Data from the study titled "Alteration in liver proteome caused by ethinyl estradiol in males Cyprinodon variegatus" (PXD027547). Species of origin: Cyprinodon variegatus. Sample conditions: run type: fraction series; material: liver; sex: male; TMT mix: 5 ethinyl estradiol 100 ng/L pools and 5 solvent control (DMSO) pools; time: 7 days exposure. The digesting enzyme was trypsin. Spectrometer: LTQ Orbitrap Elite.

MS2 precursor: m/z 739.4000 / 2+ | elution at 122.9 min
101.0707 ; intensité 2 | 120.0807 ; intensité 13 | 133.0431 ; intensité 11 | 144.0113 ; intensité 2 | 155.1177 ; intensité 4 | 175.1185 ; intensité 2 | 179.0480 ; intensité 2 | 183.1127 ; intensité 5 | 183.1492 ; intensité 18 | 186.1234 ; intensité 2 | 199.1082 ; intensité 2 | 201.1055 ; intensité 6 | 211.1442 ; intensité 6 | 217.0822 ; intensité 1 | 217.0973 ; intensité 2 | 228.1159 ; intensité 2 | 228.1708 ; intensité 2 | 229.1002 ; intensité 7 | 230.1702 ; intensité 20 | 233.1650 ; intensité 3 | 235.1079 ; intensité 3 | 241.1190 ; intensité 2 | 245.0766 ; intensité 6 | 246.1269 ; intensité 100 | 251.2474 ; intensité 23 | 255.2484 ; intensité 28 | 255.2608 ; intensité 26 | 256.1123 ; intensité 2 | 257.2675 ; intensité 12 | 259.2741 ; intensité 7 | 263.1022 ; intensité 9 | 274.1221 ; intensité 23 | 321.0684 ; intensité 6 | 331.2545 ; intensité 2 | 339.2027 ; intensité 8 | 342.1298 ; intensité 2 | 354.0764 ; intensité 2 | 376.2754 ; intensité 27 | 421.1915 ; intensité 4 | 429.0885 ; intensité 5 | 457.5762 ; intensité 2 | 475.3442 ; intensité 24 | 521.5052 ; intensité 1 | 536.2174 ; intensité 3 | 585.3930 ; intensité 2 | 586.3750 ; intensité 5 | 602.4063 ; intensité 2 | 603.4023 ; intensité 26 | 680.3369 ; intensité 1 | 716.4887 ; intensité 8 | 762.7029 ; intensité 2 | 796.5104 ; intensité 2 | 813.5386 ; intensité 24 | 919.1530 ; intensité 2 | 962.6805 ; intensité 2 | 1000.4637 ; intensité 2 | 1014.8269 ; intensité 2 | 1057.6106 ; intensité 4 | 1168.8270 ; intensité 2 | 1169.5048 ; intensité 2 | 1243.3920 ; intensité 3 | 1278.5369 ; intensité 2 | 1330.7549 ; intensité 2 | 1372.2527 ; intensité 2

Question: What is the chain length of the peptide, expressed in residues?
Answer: 10 amino acid residues.

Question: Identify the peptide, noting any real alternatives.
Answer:
- C[Carbamidomethyl]LFDEPIQVK[TMT6plex], probability 99%

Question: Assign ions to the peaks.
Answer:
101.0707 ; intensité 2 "Imm-Q" | 120.0807 ; intensité 13 "Imm-F" | 133.0431 ; intensité 11 "a(1)" | 144.0113 ; intensité 2 "unassigned" | 155.1177 ; intensité 4 "unassigned" | 175.1185 ; intensité 2 "unassigned" | 179.0480 ; intensité 2 "unassigned" | 183.1127 ; intensité 5 "unassigned" | 183.1492 ; intensité 18 "int(PI-CO)" | 186.1234 ; intensité 2 "unassigned" | 199.1082 ; intensité 2 "unassigned" | 201.1055 ; intensité 6 "unassigned" | 211.1442 ; intensité 6 "int(PI)" | 217.0822 ; intensité 1 "int(DE-CO)" | 217.0973 ; intensité 2 "unassigned" | 228.1159 ; intensité 2 "unassigned" | 228.1708 ; intensité 2 "unassigned" | 229.1002 ; intensité 7 "unassigned" | 230.1702 ; intensité 20 "cleaved tag" | 233.1650 ; intensité 3 "unassigned" | 235.1079 ; intensité 3 "int(FD-CO)" | 241.1190 ; intensité 2 "unassigned" | 245.0766 ; intensité 6 "int(DE)" | 246.1269 ; intensité 100 "a(2)" | 251.2474 ; intensité 23 "unassigned" | 255.2484 ; intensité 28 "unassigned" | 255.2608 ; intensité 26 "unassigned" | 256.1123 ; intensité 2 "b(2)-H2O" | 257.2675 ; intensité 12 "unassigned" | 259.2741 ; intensité 7 "unassigned" | 263.1022 ; intensité 9 "int(FD)" | 274.1221 ; intensité 23 "b(2)" | 321.0684 ; intensité 6 "unassigned" | 331.2545 ; intensité 2 "unassigned" | 339.2027 ; intensité 8 "int(PIQ)" | 342.1298 ; intensité 2 "int(DEP)" | 354.0764 ; intensité 2 "unassigned" | 376.2754 ; intensité 27 "y(1)" | 421.1915 ; intensité 4 "b(3)" | 429.0885 ; intensité 5 "unassigned" | 457.5762 ; intensité 2 "unassigned" | 475.3442 ; intensité 24 "y(2)" | 521.5052 ; intensité 1 "unassigned" | 536.2174 ; intensité 3 "b(4)" | 585.3930 ; intensité 2 "y(3)-H2O" | 586.3750 ; intensité 5 "y(3)-NH3" | 602.4063 ; intensité 2 "unassigned" | 603.4023 ; intensité 26 "y(3)" | 680.3369 ; intensité 1 "unassigned" | 716.4887 ; intensité 8 "y(4)" | 762.7029 ; intensité 2 "unassigned" | 796.5104 ; intensité 2 "y(5)-NH3" | 813.5386 ; intensité 24 "y(5)" | 919.1530 ; intensité 2 "unassigned" | 962.6805 ; intensité 2 "unassigned" | 1000.4637 ; intensité 2 "unassigned" | 1014.8269 ; intensité 2 "unassigned" | 1057.6106 ; intensité 4 "y(7)" | 1168.8270 ; intensité 2 "unassigned" | 1169.5048 ; intensité 2 "unassigned" | 1243.3920 ; intensité 3 "unassigned" | 1278.5369 ; intensité 2 "unassigned" | 1330.7549 ; intensité 2 "unassigned" | 1372.2527 ; intensité 2 "unassigned"

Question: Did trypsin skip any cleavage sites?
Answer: Count: 0.

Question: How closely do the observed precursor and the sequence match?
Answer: Calculation gives m/z 739.3997, hence an error of +0.3 ppm.

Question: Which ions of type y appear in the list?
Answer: y1, y2, y3, y4, y5 and y7.

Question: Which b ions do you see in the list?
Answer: b2, b3 and b4.